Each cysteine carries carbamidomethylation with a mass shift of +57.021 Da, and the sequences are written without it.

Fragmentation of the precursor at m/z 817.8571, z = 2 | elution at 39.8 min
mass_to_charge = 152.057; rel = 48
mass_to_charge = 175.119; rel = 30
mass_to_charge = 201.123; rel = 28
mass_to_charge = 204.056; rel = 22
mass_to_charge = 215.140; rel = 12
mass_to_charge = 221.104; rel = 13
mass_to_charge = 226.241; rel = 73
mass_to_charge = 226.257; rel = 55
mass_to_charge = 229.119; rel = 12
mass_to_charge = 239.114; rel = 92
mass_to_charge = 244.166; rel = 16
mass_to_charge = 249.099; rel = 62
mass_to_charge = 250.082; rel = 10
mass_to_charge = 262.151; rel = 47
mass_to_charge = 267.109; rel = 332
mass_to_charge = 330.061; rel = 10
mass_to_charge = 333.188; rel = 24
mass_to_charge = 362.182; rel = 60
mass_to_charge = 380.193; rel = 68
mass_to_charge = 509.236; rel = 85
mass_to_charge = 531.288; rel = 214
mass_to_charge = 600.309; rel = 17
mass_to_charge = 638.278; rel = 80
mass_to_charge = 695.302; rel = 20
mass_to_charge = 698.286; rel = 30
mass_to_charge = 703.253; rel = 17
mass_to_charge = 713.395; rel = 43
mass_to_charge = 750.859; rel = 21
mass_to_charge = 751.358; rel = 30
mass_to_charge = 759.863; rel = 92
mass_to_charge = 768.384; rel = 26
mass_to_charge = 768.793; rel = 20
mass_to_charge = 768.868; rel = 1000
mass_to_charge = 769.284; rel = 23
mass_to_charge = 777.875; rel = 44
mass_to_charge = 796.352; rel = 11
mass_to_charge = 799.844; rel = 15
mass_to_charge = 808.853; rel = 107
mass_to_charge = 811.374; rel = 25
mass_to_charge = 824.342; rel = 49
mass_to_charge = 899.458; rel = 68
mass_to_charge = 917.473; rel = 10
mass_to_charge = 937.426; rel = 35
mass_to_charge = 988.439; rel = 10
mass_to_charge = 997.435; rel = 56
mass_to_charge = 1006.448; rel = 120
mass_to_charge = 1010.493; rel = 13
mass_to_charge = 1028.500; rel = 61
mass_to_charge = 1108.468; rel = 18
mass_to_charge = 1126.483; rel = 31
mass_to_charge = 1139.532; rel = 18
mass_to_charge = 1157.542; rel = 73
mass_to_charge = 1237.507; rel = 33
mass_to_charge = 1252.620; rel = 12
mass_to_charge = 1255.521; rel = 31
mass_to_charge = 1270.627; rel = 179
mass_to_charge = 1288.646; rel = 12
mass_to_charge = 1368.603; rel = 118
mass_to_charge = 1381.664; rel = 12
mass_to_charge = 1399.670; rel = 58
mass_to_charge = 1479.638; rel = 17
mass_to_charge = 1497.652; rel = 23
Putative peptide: HELEEGELS[+79.9663]PTASR [99%]
Mods: phosphorylation on S9; Intensity explained: 83%; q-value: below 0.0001; Stretches of unproven order: P10-T11
What each peak is: y1 (175.119), a2 (239.114), b2-H2O (249.099), y2 (262.151), b2 (267.109), y3 (333.188), b3-H2O (362.182), b3 (380.193), b4 (509.236), y5 (531.288), y6-H3PO4 (600.309), b5 (638.278), b6 (695.302), y6 (698.286), y7-H3PO4 (713.395), prec-H3PO4++ (768.868), a7 (796.352), prec-H2O++ (808.853), y7 (811.374), b7 (824.342), y9-H3PO4 (899.458), b8 (937.426), y9 (997.435), b9-H3PO4 (1006.448), y10-H3PO4 (1028.500), y10-H2O (1108.468), y10 (1126.483), y11-H3PO4 (1157.542), y11-H2O (1237.507), y11 (1255.521), y12-H3PO4 (1270.627), y12 (1368.603), y13-H3PO4 (1399.670), y13-H2O (1479.638), y13 (1497.652)

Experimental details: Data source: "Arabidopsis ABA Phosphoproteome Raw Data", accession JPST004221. Species sampled: Arabidopsis thaliana. Experimental condition: strain: Col-0; genotype: wild type; material: root; treatment: abscisic acid (ABA); dose: 50 µM; time: 0 min; extract: phosphopeptide enrichment (HAMMOC). The digesting enzyme was trypsin. Data were collected with HCD fragmentation on Q Exactive.